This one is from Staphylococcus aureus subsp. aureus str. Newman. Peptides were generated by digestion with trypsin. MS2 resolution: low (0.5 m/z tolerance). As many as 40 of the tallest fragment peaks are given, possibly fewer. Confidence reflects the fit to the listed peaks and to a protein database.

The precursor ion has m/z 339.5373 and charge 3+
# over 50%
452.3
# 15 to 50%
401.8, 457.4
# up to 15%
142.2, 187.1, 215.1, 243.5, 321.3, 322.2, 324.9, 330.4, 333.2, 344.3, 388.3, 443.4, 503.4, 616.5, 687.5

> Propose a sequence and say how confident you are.
ITDAIDKLK, 99%

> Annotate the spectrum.
452.3 is y8++, 401.8 is y7++, 503.4 is y4, 443.4 is y8-H2O++, 187.1 is a2, 215.1 is b2, 616.5 is y5, 687.5 is y6, 388.3 is y3

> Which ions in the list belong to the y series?
y3, y4, y5, y6, y7 and y8.

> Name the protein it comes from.
UPF0337 protein SAV1625 (SAV1625, Q99TM4), residues 51 to 59.

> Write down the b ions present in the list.
b2.

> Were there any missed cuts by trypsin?
1 skipped, after K7.